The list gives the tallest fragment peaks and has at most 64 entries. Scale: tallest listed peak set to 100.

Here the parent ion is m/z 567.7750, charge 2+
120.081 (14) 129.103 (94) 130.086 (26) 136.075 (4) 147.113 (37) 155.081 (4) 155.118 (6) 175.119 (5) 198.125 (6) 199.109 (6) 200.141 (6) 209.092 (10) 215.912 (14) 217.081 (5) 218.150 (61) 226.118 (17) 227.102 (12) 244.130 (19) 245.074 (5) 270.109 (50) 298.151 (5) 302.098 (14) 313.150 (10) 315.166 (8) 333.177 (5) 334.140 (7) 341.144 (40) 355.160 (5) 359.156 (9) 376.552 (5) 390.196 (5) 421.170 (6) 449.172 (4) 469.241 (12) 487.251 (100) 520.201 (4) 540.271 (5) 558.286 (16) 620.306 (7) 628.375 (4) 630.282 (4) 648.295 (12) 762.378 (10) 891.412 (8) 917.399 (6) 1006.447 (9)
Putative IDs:
1) KDEGFAPGDAK | 0.99
PTMs: none | Elemental formula: C49H75N13O18 | Monoisotopic mass: 1133.5353 Da | Bonds covered: 9 of 10 | Precursor neutral mass: 1133.535 Da | Specificity: one end was not made by the enzyme
Peak annotations:
120.081 (14)(imm F) 129.103 (94)(y1-H2O) 130.086 (26)(y1-NH3) 136.075 (4)(?) 147.113 (37)(y1) 155.081 (4)(int. PG) 155.118 (6)(?) 175.119 (5)(?) 198.125 (6)(?) 199.109 (6)(?) 200.141 (6)(y2-H2O) 209.092 (10)(?) 215.912 (14)(?) 217.081 (5)(?) 218.150 (61)(y2) 226.118 (17)(b2-H2O) 227.102 (12)(b2-NH3) 244.130 (19)(b2) 245.074 (5)(?) 270.109 (50)(int. PGD) 298.151 (5)(?) 302.098 (14)(int. DEG) 313.150 (10)(?) 315.166 (8)(y3-H2O) 333.177 (5)(y3) 334.140 (7)(int. EGF) 341.144 (40)(int. APGD) 355.160 (5)(b3-H2O) 359.156 (9)(?) 376.552 (5)(?) 390.196 (5)(y4) 421.170 (6)(?) 449.172 (4)(?) 469.241 (12)(y5-H2O) 487.251 (100)(y5) 520.201 (4)(?) 540.271 (5)(?) 558.286 (16)(y6) 620.306 (7)(a6) 628.375 (4)(?) 630.282 (4)(b6-H2O) 648.295 (12)(b6) 762.378 (10)(y8) 891.412 (8)(y9) 917.399 (6)(b9) 1006.447 (9)(y10)

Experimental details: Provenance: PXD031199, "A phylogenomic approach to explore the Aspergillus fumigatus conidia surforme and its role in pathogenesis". Trypsin shaving of the conidial surface of four Aspergillus species (A. fumigatus, A. fischeri, A. oerlinghausenensis, A. lentulus) in resting and swollen (4 h germinated) conidia. The aim is to find surface proteins unique to A. fumigatus. Three biological replicates per species. Experimental condition: material: conidial surface peptides (trypsin shaving); medium: potato dextrose agar. Proteins were digested with trypsin. Measurements were performed with Q Exactive HF as the instrument.